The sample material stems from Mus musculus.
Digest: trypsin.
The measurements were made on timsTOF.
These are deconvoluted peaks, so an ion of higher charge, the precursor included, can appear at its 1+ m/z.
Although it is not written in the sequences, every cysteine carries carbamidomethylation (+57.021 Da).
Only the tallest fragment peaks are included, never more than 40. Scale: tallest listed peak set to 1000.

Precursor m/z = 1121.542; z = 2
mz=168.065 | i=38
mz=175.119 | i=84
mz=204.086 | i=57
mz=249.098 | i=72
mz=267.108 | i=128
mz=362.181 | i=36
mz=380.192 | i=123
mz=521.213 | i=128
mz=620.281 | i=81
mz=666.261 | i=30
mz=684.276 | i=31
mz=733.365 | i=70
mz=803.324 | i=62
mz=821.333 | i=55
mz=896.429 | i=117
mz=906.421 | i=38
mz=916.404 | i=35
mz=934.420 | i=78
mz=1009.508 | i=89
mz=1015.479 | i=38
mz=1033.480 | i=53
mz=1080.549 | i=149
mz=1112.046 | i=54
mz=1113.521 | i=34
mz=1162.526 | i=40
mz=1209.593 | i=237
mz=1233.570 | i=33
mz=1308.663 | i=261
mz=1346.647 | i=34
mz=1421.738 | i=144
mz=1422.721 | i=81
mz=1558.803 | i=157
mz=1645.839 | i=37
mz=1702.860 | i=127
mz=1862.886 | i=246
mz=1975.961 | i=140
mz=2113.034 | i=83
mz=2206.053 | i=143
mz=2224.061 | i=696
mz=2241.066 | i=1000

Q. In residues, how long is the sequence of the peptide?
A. 19 amino acid residues.

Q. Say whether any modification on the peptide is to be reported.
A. Yes; deamidation on Q1.

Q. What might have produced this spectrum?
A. Q[Deamidated]HLCGSHLVEALYLVCGER
Estimated probability: 0.99
Runners-up: none

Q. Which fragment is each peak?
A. 175.119: y(1) | 521.213: y(4) | 620.281: y(5) | 733.365: y(6) | 896.429: y(7) | 1009.508: y(8) | 1080.549: y(9) | 1209.593: y(10) | 1308.663: y(11) | 1421.738: y(12) | 1558.803: y(13) | 1645.839: y(14) | 1702.860: y(15) | 1862.886: y(16) | 1975.961: y(17) | 2113.034: y(18) | 267.108: b(2) | 380.192: b(3) | 684.276: b(6) | 821.333: b(7) | 934.420: b(8) | 1033.480: b(9) | 1162.526: b(10) | 1233.570: b(11) | 1346.647: b(12) | 249.098: b(2)-H2O | 362.181: b(3)-H2O | 666.261: b(6)-H2O | 803.324: b(7)-H2O | 916.404: b(8)-H2O | 1015.479: b(9)-H2O | 906.421: a(8)

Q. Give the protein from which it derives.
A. Insulin-2 (Ins2, P01326), residues 28 to 46.

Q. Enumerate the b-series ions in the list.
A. b2, b3, b6, b7, b8, b9, b10, b11 and b12.

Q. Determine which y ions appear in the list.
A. y1, y4, y5, y6, y7, y8, y9, y10, y11, y12, y13, y14, y15, y16, y17 and y18.